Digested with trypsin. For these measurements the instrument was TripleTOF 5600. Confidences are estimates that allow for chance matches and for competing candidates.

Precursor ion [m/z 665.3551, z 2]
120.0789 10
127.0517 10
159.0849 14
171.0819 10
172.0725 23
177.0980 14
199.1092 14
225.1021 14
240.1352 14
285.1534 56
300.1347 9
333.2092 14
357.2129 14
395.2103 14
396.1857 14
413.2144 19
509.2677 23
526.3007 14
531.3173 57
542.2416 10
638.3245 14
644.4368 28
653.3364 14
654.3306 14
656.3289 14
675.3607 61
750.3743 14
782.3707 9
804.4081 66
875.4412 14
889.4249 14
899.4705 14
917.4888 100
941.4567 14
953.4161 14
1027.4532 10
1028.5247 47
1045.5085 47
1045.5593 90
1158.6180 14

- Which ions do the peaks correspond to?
  917.49 [y(9)], 1045.56 [y(10)], 804.41 [y(8)], 675.36 [y(7)], 531.32 [y(5)], 285.15 [b(3)], 1028.52 [y(10)-NH3], 172.07 [b(2)], 509.27 [b(5)-NH3], 413.21 [b(4)], 638.32 [b(6)-NH3], 199.11 [PT internal], 333.21 [y(3)], 395.21 [b(4)-H2O], 396.19 [b(4)-NH3], 526.30 [b(5)], 899.47 [y(9)-H2O], 1158.62 [y(11)], 782.37 [b(8)-NH3]

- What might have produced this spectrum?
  {"NGIQIEGSPTSVK": "secure"}

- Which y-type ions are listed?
  y3, y5, y7, y8, y9, y10 and y11.

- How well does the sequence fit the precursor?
  m/z (calc) = 665.3541; error = +1.5 ppm.